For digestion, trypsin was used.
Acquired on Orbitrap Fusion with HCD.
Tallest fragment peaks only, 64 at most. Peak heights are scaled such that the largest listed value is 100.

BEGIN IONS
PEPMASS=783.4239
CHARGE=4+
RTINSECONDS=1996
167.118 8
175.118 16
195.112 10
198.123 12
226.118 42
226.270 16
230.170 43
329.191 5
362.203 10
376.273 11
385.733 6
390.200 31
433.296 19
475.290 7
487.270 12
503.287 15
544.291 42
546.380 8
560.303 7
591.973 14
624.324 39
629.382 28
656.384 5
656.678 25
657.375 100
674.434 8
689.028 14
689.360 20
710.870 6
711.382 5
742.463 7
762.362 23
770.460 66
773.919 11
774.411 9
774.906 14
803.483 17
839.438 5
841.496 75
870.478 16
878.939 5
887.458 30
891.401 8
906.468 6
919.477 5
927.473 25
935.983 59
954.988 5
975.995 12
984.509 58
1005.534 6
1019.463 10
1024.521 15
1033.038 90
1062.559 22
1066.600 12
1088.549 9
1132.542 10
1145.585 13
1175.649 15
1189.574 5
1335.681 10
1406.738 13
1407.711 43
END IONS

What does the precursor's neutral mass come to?
Evaluating 4 × (m/z − 1.00728) gives 3129.666 Da.

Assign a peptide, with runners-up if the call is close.
(+229.16)-GAEGILAPQPPPPQQHQERPGAAAIGSAR
Probability correct: 99%
Competing matches: -

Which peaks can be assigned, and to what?
y1+ (175.118), y5+ (503.287), y10+ (870.478), y14++ (710.870), y15++ (774.906), y17++ (887.458), y17+++ (591.973), y18++ (935.983), y18+++ (624.324), y19++ (984.509), y19+++ (656.678), y20++ (1033.038), y20+++ (689.028), y22++ (1145.585), b3+ (487.270), b4+ (544.291), b5+ (657.375), b6+ (770.460), b7+ (841.496), b9+ (1066.600), y17-NH3++ (878.939), y18-NH3++ (927.473), y19-NH3++ (975.995), y20-NH3++ (1024.521), y21-NH3++ (1088.549), a5+ (629.382), a6+ (742.463), internal PP-CO (167.118), internal PP (195.112), internal PQ-CO (198.123), internal PQ (226.118), whole tag (230.170), y20+++ isotope (689.360)

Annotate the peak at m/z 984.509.
Assignment for m/z 984.509: y19++, i.e. the last 19 residues (PPPQQHQERPGAAAIGSAR), charge 2+.

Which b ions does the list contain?
b3, b4, b5, b6, b7 and b9.